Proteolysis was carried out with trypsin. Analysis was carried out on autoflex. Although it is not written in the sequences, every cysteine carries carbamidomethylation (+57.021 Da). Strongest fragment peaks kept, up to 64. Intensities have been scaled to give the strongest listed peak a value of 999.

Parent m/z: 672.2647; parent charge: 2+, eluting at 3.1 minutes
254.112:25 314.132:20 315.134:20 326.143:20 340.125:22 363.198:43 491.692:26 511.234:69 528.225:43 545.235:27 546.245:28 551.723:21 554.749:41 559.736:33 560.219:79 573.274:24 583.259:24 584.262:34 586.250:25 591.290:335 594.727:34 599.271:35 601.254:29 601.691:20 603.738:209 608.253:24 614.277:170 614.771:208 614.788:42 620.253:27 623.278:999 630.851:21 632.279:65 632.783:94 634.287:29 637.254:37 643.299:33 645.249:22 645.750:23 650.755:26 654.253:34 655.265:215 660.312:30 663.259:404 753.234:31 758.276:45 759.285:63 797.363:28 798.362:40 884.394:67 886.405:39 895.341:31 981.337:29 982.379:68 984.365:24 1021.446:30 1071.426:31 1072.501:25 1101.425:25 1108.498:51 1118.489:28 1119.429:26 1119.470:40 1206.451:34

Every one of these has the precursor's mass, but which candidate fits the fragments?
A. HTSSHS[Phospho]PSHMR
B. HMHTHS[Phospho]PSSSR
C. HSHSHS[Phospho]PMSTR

Answer: C
b and y ions matched: 3 for A, 2 for B and 13 for C.

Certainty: very high
Explained peaks: 363.198 = y3, 591.290 = y5, 758.276 = y6, 895.341 = y7, 982.379 = y8, 491.692 = y8²⁺, 1119.429 = y9, 560.219 = y9²⁺, 1206.451 = y10, 603.738 = y10²⁺, 586.250 = b5, 753.234 = b6, 981.337 = b8, 573.274 = y5-H2O, 660.312 = y6-H3PO4, 797.363 = y7-H3PO4, 884.394 = y8-H3PO4, 1021.446 = y9-H3PO4, 1101.425 = y9-H2O, 511.234 = y9-H3PO4²⁺, 1108.498 = y10-H3PO4, 554.749 = y10-H3PO4²⁺, 594.727 = y10-H2O²⁺, 655.265 = b6-H3PO4, 1071.426 = b10-H3PO4, 623.278 = parent-H3PO4²⁺, 663.259 = parent-H2O²⁺